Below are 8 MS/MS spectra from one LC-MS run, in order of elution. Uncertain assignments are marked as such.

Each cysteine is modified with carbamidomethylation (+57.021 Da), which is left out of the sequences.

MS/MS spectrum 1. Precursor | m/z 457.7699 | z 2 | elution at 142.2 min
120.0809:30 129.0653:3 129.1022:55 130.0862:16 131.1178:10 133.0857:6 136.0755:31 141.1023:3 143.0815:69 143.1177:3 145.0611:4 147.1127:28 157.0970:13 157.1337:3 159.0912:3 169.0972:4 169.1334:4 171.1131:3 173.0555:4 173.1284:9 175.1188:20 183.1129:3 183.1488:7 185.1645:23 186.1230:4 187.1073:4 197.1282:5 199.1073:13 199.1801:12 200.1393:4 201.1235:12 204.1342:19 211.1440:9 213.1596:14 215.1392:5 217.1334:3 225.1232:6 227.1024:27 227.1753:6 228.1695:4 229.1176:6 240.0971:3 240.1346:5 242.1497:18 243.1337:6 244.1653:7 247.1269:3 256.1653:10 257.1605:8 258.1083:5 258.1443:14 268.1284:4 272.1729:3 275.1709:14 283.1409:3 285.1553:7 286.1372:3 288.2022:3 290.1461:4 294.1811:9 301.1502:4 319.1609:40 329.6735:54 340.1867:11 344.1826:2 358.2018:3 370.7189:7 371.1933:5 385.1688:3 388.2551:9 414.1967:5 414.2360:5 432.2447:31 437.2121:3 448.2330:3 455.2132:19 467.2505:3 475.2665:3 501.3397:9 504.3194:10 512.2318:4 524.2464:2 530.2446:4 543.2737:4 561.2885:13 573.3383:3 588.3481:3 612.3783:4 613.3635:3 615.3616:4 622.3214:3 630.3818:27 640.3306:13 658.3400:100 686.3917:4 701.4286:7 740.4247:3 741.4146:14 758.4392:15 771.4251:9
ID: [Carbamyl]-LQELIQK
Certainty: strong
Close rivals: none in contention
Calculated mass: 913.5233 Da
Bonds covered: 6 of 6
Protein: Importin-5 (IPO5, O00410)
Measured neutral mass: 913.525 Da
Peak labels: a1 at 129.1022 | y1-NH3 at 130.0862 | y1 at 147.1127 | b1 at 157.0970 | a2 at 257.1605 | y2-NH3 at 258.1443 | b2-NH3 at 268.1284 | y2 at 275.1709 | b2 at 285.1553 | y6-H2O++ at 370.7189 | internal QEL at 371.1933 | y3 at 388.2551 | b3 at 414.1967 | y4 at 501.3397 | y5 at 630.3818 | y6-H2O at 740.4247 | y6-NH3 at 741.4146 | y6 at 758.4392

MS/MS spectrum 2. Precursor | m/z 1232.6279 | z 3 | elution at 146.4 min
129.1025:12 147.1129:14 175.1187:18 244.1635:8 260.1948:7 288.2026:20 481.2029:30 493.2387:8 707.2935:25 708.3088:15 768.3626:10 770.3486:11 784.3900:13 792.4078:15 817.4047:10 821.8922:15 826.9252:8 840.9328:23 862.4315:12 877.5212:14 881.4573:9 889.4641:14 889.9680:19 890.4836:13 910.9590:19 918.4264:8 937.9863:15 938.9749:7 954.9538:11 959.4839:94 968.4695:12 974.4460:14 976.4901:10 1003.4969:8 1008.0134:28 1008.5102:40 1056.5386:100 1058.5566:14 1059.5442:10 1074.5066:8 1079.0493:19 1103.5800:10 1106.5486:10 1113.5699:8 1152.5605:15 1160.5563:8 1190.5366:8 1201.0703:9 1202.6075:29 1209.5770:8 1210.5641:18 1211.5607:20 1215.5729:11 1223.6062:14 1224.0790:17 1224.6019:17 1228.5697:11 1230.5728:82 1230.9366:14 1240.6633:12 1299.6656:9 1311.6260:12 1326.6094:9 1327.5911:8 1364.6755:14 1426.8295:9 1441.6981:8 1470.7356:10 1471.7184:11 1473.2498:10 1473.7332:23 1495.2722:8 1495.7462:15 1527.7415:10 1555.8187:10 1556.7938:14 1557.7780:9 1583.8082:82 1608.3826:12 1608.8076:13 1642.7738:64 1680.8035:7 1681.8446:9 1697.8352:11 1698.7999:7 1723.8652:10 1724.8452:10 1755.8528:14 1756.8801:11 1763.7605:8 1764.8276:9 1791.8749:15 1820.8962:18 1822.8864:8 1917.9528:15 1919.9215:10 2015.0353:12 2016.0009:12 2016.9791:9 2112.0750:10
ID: [Carbamyl]-ATEHPEPPKAELQLPPPPPPGHYGAWAAQELQAK
Certainty: very weak
Close rivals: none in contention
Measured neutral mass: 3694.862 Da
Peak labels: y1-H2O at 129.1025 | y1 at 147.1129 | b6 at 708.3088 | b14-NH3++ at 784.3900 | y16++ at 862.4315 | b16-NH3++ at 881.4573 | b16++ at 889.9680 | y17++ at 910.9590 | y18++ at 959.4839 | y19++ at 1008.0134 | y19++ iso1 at 1008.5102 | y20++ at 1056.5386 | b21-H2O++ at 1103.5800 | b11 at 1230.5728 | b12-NH3 at 1326.6094 | b13 at 1471.7184 | y15-H2O at 1608.8076 | b15 at 1681.8446 | y16 at 1723.8652 | y17 at 1820.8962 | y18 at 1917.9528 | y19 at 2015.0353 | y20 at 2112.0750

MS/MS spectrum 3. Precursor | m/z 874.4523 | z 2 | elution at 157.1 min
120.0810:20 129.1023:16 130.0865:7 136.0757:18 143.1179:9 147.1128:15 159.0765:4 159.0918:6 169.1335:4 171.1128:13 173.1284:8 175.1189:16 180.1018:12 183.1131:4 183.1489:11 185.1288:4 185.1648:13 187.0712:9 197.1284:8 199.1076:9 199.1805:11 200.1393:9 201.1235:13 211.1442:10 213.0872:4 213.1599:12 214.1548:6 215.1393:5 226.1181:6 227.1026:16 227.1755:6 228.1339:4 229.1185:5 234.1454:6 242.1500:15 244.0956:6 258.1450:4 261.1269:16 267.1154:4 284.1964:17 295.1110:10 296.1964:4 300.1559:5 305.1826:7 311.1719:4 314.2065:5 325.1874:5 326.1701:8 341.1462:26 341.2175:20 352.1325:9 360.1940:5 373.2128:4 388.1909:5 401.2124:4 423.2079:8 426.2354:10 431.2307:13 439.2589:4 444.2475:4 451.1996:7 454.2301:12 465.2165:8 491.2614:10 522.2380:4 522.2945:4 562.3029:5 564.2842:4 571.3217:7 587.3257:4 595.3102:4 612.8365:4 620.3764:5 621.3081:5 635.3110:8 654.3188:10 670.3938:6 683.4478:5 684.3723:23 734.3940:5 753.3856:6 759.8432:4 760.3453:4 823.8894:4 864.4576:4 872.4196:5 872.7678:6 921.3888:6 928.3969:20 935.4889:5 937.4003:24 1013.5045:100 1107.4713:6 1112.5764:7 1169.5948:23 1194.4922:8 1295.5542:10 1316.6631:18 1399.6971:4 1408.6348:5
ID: AVIM[Oxidation]FGVPYVYTQSR at M+1
Certainty: very strong
Close rivals: none in contention
Calculated mass: 1745.8811 Da
Bonds covered: 10 of 14
Protein: General transcription and DNA repair factor IIH helicase subunit XPD (ERCC2, P18074)
Measured neutral mass: 1746.890 Da (M+1 peak)
Peak labels: immonium F at 120.0810 | immonium Y at 136.0757 | a2 at 143.1179 | b2 at 171.1128 | y1 at 175.1189 | b3 at 284.1964 | internal M[Oxidation]FG at 352.1325 | internal VIM[Oxidation] at 360.1940 | b4 at 431.2307 | internal M[Oxidation]FGV at 451.1996 | internal IM[Oxidation]FG at 465.2165 | y4 at 491.2614 | b6-CH4SO at 571.3217 | y5 at 654.3188 | b7-CH4SO at 670.3938 | b7 at 734.3940 | y6 at 753.3856 | y8 at 1013.5045 | y9 at 1112.5764 | y10 at 1169.5948 | y11 at 1316.6631 | y12-CH4SO at 1399.6971

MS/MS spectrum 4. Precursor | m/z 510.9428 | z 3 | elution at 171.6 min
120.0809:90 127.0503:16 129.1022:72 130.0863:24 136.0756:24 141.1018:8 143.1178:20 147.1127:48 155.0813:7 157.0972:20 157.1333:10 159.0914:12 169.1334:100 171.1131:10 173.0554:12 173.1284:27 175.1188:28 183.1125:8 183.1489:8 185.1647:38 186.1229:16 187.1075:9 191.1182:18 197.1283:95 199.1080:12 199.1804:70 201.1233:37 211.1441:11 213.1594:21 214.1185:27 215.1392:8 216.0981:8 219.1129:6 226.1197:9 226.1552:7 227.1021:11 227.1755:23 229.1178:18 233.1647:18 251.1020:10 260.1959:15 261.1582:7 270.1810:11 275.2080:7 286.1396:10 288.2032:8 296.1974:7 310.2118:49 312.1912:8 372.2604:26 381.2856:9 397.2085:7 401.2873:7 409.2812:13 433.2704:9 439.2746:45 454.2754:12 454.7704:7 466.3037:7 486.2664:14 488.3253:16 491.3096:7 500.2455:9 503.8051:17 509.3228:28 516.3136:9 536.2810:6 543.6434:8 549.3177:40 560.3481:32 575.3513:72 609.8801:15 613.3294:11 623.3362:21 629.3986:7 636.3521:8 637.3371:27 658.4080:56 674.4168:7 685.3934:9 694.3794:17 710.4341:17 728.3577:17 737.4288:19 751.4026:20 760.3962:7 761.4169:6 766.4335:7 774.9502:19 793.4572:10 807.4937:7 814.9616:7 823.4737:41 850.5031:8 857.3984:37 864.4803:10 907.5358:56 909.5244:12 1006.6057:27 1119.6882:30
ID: N[Deamidated]LRDIDEVSSLLR
Certainty: strong
Close rivals: none in contention
Calculated mass: 1529.8049 Da
Bonds covered: 9 of 12
Protein: T-complex protein 1 subunit theta (CCT8, P50990)
Measured neutral mass: 1529.807 Da
Peak labels: y1 at 175.1188 | a2 at 201.1233 | b2 at 229.1178 | y2 at 288.2032 | y3 at 401.2873 | b4 at 500.2455 | y5 at 575.3513 | b5 at 613.3294 | y6 at 674.4168 | b6 at 728.3577 | b7 at 857.3984

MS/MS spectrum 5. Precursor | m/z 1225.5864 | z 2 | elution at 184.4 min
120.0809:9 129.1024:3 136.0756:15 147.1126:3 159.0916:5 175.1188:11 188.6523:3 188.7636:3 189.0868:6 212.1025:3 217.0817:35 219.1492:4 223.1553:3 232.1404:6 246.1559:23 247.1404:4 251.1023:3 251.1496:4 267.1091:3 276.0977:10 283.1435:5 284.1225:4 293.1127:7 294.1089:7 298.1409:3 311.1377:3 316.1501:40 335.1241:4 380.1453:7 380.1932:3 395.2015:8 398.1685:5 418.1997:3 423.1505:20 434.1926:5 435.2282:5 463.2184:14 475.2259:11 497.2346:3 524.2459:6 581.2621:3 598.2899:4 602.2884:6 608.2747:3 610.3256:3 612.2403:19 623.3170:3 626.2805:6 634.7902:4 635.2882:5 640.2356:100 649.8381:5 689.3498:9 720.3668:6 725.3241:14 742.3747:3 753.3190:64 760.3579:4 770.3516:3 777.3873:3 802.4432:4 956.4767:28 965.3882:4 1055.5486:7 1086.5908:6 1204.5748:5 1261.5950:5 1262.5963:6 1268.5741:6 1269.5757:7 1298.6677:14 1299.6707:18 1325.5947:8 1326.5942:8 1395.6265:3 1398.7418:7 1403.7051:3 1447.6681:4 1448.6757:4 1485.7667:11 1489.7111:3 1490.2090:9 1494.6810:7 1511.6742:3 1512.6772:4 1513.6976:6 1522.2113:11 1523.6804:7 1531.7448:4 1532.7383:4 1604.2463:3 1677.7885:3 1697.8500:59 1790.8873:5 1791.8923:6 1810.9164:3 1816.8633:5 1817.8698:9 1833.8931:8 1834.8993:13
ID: FN[Ammonia-loss]EEHIPDSPFVVPVASPSGDAR
Certainty: moderate
Close rivals: none in contention
Measured neutral mass: 2449.158 Da
Peak labels: immonium F at 120.0809 | y1 at 175.1188 | y2 at 246.1559 | internal EHI at 380.1932 | y4 at 418.1997 | y6 at 602.2884 | a5 at 612.2403 | b5 at 640.2356 | a6 at 725.3241 | b6 at 753.3190 | y8 at 760.3579 | y10 at 956.4767 | b8 at 965.3882 | y11 at 1055.5486 | b12 at 1395.6265 | y14 at 1398.7418 | y15 at 1485.7667 | b13 at 1494.6810 | y17 at 1697.8500 | y18 at 1810.9164

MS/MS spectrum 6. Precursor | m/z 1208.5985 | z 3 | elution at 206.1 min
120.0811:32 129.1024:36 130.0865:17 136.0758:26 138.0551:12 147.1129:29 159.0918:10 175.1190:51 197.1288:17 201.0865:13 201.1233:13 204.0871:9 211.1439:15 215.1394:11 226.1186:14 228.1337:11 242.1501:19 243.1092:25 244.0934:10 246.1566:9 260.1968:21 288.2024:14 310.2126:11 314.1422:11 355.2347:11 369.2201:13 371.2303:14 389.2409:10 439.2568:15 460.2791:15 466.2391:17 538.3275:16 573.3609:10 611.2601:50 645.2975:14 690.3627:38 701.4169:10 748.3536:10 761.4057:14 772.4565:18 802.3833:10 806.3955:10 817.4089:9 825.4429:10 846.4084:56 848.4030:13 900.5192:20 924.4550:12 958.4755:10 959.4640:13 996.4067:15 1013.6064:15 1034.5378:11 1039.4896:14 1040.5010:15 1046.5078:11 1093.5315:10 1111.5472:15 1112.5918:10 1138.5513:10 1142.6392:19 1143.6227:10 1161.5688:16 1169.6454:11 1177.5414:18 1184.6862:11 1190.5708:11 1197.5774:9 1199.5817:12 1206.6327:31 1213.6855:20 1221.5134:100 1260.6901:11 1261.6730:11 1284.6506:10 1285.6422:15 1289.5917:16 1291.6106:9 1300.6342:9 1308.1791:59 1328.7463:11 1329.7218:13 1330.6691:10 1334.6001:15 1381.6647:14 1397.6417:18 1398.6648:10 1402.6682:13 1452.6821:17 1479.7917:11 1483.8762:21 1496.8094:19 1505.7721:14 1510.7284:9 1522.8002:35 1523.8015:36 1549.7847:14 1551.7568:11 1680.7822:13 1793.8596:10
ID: DRTICTVPLIDVINGNTYEIIPQGGGDEDGYAR at M+2
Certainty: moderate
Close rivals: DRTICTVPLIDVIN[Deamidated]GNTYEIIPQGGGDEDGYAR at M+1 [very weak]; DRTICTVPLIDVINGN[Deamidated]TYEIIPQGGGDEDGYAR at M+1 [very weak]
The extra dalton could be deamidation or an isotope peak.
Protein: N-acetylgalactosaminyltransferase 7 (GALNT7, Q86SF2)
Measured neutral mass: 3622.774 Da (M+2 peak)
Peak labels under the best match: immonium Y at 136.0758 | y1 at 175.1190 | internal QGG at 243.1092 | y2 at 246.1566 | internal VPL at 310.2126 | internal PLID at 439.2568 | y4 at 466.2391 | internal PLIDV at 538.3275 | y12++ at 611.2601 | b15-H2O++ at 825.4429 | b7 at 846.4084 | y10 at 996.4067 | b10 at 1169.6454 | y12 at 1221.5134 | b11 at 1284.6506 | y13 at 1334.6001 | b13-NH3 at 1479.7917 | b13 at 1496.8094

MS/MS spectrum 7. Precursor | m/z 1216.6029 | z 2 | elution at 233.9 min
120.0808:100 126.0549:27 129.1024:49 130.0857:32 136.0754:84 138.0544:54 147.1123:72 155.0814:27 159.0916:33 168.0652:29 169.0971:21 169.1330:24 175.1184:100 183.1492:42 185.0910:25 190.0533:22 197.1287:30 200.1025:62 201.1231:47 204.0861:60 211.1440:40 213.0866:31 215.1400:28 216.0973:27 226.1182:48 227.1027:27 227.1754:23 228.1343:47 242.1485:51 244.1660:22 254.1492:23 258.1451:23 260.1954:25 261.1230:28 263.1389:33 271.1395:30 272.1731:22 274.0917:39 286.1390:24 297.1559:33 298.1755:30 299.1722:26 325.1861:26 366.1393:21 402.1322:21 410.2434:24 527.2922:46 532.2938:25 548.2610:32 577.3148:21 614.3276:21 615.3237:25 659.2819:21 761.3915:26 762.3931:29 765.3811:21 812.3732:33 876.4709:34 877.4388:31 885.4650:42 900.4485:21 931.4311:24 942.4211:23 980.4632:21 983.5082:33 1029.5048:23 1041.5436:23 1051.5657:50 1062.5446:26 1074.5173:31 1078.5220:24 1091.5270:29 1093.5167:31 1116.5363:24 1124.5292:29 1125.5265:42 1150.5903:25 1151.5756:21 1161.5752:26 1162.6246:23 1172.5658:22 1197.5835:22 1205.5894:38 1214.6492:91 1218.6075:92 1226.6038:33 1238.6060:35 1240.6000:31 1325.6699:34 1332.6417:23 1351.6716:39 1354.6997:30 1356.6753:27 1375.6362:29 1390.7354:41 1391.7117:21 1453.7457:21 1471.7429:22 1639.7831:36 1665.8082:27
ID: TVDFSEIGEQVTSLITYGAMNR at M+1
Certainty: moderate
Close rivals: none in contention
Measured neutral mass: 2431.191 Da (M+1 peak)
Peak labels: immonium F at 120.0808 | immonium Y at 136.0754 | y1 at 175.1184 | b2 at 201.1231 | y5 at 548.2610 | y7 at 812.3732 | y11 at 1226.6038 | y12 at 1325.6699 | b13-H2O at 1375.6362 | y13 at 1453.7457 | y15 at 1639.7831

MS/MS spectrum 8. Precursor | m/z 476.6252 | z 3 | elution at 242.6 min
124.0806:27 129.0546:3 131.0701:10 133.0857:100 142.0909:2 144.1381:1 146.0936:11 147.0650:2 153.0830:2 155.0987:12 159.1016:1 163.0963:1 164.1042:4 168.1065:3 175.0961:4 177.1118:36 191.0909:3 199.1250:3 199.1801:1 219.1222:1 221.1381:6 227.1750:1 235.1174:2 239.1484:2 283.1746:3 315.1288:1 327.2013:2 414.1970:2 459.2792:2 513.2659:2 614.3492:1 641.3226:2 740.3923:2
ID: KELILSGTLN[Deamidated]PIK at M+1
Certainty: weak
Close rivals: KELILSGTLNPIK at M+2 [very weak]
The extra dalton could be deamidation or an isotope peak.
Measured neutral mass: 1426.854 Da (M+1 peak)
Peak labels under the best match: b3-H2O++ at 177.1118

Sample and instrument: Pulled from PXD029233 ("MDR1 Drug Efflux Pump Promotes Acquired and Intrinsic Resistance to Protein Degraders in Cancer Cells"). The sample was prepared from Homo sapiens. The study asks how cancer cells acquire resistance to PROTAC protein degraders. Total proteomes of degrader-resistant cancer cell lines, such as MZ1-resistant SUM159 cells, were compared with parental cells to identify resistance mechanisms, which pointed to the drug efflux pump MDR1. Proteins were cut into peptides with trypsin. Fragmentation by HCD.